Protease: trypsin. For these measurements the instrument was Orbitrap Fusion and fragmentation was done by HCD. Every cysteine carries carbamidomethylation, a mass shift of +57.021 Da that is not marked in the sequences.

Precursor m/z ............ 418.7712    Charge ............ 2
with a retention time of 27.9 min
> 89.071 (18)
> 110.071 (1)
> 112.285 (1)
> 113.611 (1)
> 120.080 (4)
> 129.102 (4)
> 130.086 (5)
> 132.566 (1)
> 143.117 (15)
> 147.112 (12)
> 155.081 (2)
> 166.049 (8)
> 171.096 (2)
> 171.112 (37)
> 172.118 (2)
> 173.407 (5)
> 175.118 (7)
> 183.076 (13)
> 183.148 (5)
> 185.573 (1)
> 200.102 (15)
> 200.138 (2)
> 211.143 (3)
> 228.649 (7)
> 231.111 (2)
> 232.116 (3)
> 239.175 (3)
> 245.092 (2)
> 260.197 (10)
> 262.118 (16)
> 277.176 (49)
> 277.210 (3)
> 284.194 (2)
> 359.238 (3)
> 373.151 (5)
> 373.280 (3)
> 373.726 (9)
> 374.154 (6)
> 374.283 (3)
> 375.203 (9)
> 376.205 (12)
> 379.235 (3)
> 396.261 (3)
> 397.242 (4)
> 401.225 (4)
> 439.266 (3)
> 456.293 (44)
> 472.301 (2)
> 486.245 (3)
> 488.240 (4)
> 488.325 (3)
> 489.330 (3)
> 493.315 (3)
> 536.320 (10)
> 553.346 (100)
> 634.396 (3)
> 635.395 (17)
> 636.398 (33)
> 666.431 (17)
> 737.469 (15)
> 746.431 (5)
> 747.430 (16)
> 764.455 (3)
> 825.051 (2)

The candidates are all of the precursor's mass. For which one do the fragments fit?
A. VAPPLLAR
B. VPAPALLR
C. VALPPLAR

The answer is C.

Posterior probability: 0.99
Fragment matches: 553.346 -> y5 | 277.176 -> y5 2+ | 456.293 -> y4 | 171.112 -> b2 | 666.431 -> y6 | 143.117 -> a2 | 737.469 -> y7 | 536.320 -> y5-NH3 | 175.118 -> y1 | 228.649 -> y4 2+ | 183.148 -> internal-LP-CO | 359.238 -> y3 | 211.143 -> internal-LP | 439.266 -> y4-NH3 | 379.235 -> internal-ALPP | 284.194 -> b3